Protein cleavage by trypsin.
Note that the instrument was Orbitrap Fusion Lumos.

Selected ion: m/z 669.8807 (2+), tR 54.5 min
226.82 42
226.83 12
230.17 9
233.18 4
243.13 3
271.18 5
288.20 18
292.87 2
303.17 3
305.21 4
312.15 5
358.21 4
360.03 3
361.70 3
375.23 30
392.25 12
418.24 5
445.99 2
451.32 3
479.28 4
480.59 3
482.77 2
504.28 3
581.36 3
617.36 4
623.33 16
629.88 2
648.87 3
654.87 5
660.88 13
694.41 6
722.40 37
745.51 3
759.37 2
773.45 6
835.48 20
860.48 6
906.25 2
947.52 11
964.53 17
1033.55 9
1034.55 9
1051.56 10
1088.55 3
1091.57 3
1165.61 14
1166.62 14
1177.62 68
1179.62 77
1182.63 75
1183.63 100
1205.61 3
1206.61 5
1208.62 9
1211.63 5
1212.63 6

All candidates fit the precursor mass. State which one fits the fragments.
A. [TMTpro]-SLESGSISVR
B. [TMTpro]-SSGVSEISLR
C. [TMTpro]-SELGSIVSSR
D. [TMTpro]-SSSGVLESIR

Which one? D, [TMTpro]-SSSGVLESIR.

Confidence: 0.99
Identified fragments: y2-NH3 at 271.18 | y2 at 288.20 | cleaved tag at 305.21 | y3-NH3 at 358.21 | y3 at 375.23 | b1 at 392.25 | b2 at 479.28 | y4 at 504.28 | y5 at 617.36 | b4 at 623.33 | precursor-H2O++ at 660.88 | a5 at 694.41 | b5 at 722.40 | y7 at 773.45 | b6 at 835.48 | y8 at 860.48 | y9 at 947.52 | b7 at 964.53 | b8-H2O at 1033.55 | b8-H2O isotope at 1034.55 | b8 at 1051.56